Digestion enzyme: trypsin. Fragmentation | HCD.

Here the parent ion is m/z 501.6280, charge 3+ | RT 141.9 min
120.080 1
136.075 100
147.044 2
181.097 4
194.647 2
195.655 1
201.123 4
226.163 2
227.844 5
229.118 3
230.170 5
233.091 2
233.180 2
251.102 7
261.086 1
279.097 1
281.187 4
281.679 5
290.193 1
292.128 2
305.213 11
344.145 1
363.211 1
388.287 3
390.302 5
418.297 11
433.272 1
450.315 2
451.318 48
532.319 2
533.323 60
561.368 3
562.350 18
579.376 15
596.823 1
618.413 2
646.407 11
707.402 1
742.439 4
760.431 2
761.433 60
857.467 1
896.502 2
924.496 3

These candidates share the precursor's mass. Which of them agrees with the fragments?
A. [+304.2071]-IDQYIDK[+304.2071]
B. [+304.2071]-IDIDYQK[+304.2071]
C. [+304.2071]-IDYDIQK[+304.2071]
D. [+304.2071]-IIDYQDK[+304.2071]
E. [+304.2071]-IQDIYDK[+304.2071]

B - [+304.2071]-IDIDYQK[+304.2071].

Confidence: 99%
Ions assigned: 451.318 is y1, 226.163 is y1++, 579.376 is y2, 290.193 is y2++, 742.439 is y3, 857.467 is y4, 418.297 is b1, 533.323 is b2, 646.407 is b3, 761.433 is b4, 924.496 is b5, 561.368 is y2-H2O, 562.350 is y2-NH3, 281.679 is y2-NH3++, 363.211 is y3-NH3++, 390.302 is a1, 618.413 is a3, 896.502 is a5, 201.123 is int. DI-CO, 229.118 is int. DI, 251.102 is int. DY-CO, 279.097 is int. DY, 292.128 is int. YQ, 344.145 is int. DID, 136.075 is imm(Y), 305.213 is intact tag